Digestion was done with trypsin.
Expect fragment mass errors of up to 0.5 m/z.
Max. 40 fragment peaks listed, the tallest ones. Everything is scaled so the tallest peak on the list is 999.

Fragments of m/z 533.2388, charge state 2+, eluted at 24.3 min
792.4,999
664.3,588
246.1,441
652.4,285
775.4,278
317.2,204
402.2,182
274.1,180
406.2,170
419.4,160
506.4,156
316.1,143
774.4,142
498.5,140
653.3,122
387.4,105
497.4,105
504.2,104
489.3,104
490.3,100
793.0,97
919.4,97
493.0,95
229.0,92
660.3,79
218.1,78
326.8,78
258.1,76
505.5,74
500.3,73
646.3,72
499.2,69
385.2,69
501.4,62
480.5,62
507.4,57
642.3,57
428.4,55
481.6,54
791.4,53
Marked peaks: a2 (246.1), y2-NH3 (258.1), b2 (274.1), b3-NH3 (385.2), b3 (402.2), y3 (406.2), b5-H2O (642.3), y5-H2O (646.3), b5 (660.3), y5 (664.3), y6-H2O (774.4), y6-NH3 (775.4), b6 (791.4), y6 (792.4), b7 (919.4)
Candidates, best first: {"C[+57.0215]LQEEMQK": "99%"}
Matched intensity: 57%
Backbone bonds with an ion: 5 of 7
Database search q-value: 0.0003